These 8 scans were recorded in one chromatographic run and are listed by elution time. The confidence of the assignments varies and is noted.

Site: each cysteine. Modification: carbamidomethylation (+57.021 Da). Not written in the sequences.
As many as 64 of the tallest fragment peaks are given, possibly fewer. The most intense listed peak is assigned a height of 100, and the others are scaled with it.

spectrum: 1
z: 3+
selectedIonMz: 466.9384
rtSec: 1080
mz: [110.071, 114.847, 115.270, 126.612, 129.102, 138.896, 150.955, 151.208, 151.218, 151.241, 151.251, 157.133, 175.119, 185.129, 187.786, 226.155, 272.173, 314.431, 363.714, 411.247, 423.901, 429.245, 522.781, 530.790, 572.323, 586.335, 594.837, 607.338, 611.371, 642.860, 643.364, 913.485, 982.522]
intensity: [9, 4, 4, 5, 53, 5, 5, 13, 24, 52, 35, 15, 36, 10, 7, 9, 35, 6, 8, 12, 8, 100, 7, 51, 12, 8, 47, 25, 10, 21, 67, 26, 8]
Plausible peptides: {"IPKVKCLRNDR": "95%"}
Formula: C59H107N21O16S | Intensity explained: 41% | Residues whose order the peaks leave open: V4-D10
Annotated peaks: 175.119: y1+, 530.790: y8++, 594.837: y9++, 643.364: y10++, 429.245: y10+++

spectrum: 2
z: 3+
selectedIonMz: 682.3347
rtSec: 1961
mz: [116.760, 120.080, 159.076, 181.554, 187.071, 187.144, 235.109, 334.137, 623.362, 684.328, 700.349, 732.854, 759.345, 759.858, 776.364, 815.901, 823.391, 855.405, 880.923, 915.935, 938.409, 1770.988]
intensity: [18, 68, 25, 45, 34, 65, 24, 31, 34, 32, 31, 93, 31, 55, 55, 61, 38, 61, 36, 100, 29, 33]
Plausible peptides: none found

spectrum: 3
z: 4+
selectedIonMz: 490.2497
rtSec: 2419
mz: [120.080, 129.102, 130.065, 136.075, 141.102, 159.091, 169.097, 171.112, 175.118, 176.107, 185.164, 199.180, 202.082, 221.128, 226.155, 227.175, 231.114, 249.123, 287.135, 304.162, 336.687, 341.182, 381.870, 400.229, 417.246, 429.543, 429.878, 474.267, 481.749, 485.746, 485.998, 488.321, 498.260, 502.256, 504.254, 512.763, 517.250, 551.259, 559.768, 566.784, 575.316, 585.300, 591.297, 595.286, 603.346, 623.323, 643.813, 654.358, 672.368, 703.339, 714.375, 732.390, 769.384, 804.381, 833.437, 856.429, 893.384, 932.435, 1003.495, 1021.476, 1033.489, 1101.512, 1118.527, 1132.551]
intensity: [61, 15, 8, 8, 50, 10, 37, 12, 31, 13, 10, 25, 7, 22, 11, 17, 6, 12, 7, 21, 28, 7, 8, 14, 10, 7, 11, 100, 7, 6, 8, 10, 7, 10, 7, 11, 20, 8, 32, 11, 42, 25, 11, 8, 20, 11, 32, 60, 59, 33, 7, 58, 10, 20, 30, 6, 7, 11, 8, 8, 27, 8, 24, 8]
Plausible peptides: unidentified

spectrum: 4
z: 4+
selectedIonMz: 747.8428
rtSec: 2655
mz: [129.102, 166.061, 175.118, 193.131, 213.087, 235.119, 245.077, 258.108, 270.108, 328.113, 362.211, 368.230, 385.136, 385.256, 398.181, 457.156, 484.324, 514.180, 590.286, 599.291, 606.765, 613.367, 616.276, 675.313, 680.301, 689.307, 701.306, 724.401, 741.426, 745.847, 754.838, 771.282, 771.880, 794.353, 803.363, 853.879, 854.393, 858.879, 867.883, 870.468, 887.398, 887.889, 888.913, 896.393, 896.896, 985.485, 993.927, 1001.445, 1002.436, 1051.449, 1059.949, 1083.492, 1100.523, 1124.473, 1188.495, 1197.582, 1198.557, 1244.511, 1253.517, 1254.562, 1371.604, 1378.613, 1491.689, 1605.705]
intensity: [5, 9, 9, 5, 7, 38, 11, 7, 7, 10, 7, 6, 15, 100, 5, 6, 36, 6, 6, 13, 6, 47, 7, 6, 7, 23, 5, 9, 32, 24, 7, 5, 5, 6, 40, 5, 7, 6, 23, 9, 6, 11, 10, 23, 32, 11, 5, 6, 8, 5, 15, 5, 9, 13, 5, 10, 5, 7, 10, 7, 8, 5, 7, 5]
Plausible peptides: none found

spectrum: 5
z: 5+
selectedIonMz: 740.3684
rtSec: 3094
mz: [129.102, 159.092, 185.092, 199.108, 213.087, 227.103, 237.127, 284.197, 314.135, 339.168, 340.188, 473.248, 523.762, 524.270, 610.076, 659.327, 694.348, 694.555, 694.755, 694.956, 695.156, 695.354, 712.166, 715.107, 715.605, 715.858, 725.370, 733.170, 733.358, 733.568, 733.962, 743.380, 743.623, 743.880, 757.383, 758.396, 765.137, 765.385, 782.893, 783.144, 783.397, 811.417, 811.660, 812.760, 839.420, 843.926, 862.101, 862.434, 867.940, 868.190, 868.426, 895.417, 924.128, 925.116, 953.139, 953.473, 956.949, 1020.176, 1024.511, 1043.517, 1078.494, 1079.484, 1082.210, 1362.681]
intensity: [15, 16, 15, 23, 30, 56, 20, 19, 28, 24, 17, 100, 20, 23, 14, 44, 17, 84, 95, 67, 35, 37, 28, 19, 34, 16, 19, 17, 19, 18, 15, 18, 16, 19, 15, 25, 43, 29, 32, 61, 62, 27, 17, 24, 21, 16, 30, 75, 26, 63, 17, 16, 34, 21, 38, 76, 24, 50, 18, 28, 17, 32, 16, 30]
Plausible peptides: no confident match

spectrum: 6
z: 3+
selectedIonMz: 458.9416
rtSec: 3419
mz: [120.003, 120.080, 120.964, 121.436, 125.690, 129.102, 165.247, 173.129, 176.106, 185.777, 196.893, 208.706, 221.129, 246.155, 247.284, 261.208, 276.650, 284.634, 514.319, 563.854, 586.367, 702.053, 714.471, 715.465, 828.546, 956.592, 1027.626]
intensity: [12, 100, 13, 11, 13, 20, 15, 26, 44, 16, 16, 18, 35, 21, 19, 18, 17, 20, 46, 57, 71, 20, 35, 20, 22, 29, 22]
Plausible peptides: {"FTVAELKQLVAR": "90%"}
Formula: C63H107N17O17 | Intensity explained: 55% | Residues whose order the peaks leave open: F1-T2, E5-L6, Q8-V10, A11-R12
Annotated peaks: 246.155: y2+, 586.367: y5+, 714.471: y6+, 956.592: y8+, 1027.626: y9+, 514.319: y9++, 563.854: y10++, 221.129: a2+, 120.080: F immonium

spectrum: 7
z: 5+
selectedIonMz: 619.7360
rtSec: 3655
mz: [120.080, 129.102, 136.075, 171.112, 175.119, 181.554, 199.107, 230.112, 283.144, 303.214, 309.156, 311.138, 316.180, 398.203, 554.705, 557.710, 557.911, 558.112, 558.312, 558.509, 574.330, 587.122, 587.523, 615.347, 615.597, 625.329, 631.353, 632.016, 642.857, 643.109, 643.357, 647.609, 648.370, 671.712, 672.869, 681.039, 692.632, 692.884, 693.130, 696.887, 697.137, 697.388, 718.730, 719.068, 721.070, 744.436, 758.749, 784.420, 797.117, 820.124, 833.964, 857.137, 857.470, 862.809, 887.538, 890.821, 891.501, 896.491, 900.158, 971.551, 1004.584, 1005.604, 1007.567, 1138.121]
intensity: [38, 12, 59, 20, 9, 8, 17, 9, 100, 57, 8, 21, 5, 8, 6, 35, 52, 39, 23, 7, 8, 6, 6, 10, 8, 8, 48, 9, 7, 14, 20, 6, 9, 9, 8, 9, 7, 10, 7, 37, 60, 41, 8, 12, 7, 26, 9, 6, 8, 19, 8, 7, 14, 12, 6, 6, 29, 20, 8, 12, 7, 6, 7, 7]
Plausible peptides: unidentified

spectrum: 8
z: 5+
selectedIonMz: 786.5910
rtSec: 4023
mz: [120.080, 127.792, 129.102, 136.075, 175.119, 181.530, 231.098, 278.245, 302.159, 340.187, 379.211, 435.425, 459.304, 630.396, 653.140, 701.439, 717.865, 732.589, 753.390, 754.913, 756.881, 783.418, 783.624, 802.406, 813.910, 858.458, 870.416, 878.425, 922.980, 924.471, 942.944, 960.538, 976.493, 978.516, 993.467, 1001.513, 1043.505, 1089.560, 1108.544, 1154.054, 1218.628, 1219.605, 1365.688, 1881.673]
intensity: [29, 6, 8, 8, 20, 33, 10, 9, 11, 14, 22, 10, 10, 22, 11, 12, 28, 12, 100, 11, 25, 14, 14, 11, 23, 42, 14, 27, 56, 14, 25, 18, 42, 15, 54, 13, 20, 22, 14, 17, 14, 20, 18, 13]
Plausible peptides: no confident match

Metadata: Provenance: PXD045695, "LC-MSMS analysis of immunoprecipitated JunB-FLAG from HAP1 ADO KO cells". Sample species: Homo sapiens. The study asks whether N-terminal cysteine proteins are acetylated by NatA or oxidised by the oxygen-sensing enzyme ADO. Here, FLAG-tagged JunB was immunoprecipitated from ADO knockout HAP1 cells treated with control siRNA or siRNA against NAA10 or NAA20, with two biological replicates each. The JunB N-terminal acetylation status was then determined by LC-MS/MS. Digested with trypsin. Mass spectrometer Orbitrap Eclipse, fragmentation HCD.